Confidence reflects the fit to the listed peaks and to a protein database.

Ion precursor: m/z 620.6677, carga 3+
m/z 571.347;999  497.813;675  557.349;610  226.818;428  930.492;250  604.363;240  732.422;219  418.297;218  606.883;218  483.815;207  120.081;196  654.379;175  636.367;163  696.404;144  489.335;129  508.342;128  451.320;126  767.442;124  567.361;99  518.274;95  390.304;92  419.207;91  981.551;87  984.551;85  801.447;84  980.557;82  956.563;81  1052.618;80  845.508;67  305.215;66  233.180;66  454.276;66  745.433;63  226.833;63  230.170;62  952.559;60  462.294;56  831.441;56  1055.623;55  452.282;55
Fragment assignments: 419.207 [y3 +M[Oxidation]PR]; 518.274 [y4 +V]; 831.441 [y7 +AEL]; 452.282 [b1 +[TMTpro]-F]; 654.379 [b3 +TT]; 801.447 [b4 +F]; 930.492 [b5 +E]; 454.276 [y4-CH4SO]; 567.361 [y5-CH4SO]; 696.404 [y6-CH4SO]; 767.442 [y7-CH4SO]; 636.367 [b3-H2O]; 120.081 [imm. F]; 305.215 [intact tag]
Match: [TMTpro]-FTTFEVAELVM[Oxidation]PR
Probability correct: 0.99
Elemental formula: C79[13C]7H135N17[15N]2O24S | Calculated mass: 1858.9824 Da | Intensity explained: 24% | Precursor neutral mass: 1858.981 Da | Order taken from the database: A7-L9, M11-R13

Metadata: The protease here was trypsin. Which instrument? Orbitrap Fusion Lumos.